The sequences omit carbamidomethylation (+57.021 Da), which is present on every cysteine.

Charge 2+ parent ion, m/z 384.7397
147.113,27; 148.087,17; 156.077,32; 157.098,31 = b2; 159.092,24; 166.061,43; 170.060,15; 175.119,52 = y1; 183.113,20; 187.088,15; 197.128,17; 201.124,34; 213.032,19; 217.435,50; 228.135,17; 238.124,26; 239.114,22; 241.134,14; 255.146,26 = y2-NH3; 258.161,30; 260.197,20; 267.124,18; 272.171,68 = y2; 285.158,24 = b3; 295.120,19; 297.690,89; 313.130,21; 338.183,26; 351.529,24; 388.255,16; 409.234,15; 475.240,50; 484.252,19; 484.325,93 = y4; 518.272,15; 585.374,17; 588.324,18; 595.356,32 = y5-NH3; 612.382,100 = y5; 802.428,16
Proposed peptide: GVQVLPR 95%
Chemical formula: C34H61N11O9
Backbone bonds with an ion: 4 of 6
Observed mass: 767.465 Da
Stretches of unproven order: G1-V2, V4-L5

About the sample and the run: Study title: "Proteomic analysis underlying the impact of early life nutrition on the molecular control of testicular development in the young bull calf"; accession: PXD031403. This sample is of Bos taurus origin. Sample details: material: testes parenchyma. Protease used: trypsin. Run on Q Exactive, fragmented with HCD.